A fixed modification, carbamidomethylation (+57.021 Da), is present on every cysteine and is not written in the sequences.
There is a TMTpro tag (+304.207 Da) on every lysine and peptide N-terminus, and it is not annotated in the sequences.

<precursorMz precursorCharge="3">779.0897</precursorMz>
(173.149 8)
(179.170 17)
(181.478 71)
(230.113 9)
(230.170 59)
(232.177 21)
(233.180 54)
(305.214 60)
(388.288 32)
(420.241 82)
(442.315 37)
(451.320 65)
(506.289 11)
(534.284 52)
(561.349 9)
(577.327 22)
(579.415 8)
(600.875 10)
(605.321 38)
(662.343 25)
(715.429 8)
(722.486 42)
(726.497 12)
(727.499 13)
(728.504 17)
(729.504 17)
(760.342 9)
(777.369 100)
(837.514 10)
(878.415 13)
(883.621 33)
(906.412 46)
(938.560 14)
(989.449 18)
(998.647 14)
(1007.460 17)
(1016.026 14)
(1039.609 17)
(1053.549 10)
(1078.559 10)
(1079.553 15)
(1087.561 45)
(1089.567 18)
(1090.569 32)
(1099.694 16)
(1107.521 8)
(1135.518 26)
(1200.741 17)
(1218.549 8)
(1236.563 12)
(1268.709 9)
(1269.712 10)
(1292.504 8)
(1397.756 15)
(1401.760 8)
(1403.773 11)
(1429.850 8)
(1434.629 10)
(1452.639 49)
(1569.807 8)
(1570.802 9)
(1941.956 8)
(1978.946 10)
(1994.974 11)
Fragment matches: y1 (451.320), y2 (883.621), y2 2+ (442.315), y3 (998.647), y4 (1099.694), y5 (1200.741), y5 2+ (600.875), y7 (1429.850), y7 2+ (715.429), b1 (420.241), b2 (534.284), b3 (605.321), b4 (662.343), b5 (777.369), b6 (906.412), b7 (1007.460), b8 (1135.518), b9 (1236.563), b11 (1452.639), b5-NH3 (760.342), b7-H2O (989.449), b9-H2O (1218.549), b11-H2O (1434.629), a2 (506.289), a3 (577.327), a6 (878.415), a8 (1107.521), int(TQ) (230.113), intact tag (305.214)
Best hit: DNAGDETQTTDKK
Assignment confidence: confident, 99%
Close rivals: none found
Chemical formula: C79[13C]21H166N20[15N]6O36; Calculated monoisotopic mass: 2334.2485 Da; Error: -0.5 ppm; Explained intensity: 55%; Bonds covered: 12 of 12; Taxon: Mus musculus

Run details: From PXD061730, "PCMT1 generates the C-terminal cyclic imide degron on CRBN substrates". Organisms in this study: Homo sapiens and Mus musculus. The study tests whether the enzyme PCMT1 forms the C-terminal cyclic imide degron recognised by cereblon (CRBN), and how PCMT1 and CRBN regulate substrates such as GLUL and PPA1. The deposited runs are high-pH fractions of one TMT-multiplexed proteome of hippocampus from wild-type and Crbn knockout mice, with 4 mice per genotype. Experimental condition: run type: fraction series; material: hippocampus; tmt channels: wild type and Crbn knockout mice (4 each); fraction: 10. The digest was prepared with trypsin. Mass spectrometer: Orbitrap Eclipse. Fragmentation method: HCD.